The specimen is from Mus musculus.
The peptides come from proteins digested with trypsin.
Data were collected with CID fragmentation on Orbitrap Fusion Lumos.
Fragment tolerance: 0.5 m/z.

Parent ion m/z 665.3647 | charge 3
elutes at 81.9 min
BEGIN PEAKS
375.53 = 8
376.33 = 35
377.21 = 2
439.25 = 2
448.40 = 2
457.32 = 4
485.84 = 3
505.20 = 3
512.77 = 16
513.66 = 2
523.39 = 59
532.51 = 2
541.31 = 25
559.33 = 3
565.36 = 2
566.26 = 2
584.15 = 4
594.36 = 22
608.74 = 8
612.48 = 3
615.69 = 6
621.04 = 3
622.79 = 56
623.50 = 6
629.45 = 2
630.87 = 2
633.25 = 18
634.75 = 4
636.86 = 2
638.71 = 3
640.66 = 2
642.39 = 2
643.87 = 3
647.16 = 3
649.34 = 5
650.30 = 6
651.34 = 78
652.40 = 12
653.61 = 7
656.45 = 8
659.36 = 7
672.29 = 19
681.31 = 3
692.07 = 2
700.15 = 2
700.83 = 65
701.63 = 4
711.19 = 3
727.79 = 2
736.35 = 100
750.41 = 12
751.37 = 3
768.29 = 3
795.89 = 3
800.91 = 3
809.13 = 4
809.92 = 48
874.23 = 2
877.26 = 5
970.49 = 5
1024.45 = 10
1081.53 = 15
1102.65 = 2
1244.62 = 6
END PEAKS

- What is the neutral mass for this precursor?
  1993.072 Da. Working: subtract the proton mass 1.00728 from the m/z, then multiply by 3.

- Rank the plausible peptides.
  (+229.16)-SSTQPFFGYVGAFK(+229.16) (0.99)

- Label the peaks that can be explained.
  b12(2+)	736.35
y4	651.34
b11(2+)	700.83
y2	523.39
b9(2+)	622.79
b13(2+)	809.92
y1	376.33
b8(2+)	541.31
y3	594.36
b10(2+)	672.29
b4 or y9(2+)	633.25
b7(2+)	512.77
b8	1081.53
y4 13C	652.40
y5	750.41
b7	1024.45
y5(2+)	375.53
b9	1244.62
y7	970.49
y6(2+)	457.32
y7(2+)	485.84
b3	505.20
b13-18(2+)	800.91
y8(2+)	559.33
y5 13C	751.37
y12(2+)	795.89
y10(2+)	681.31
y1 13C	377.21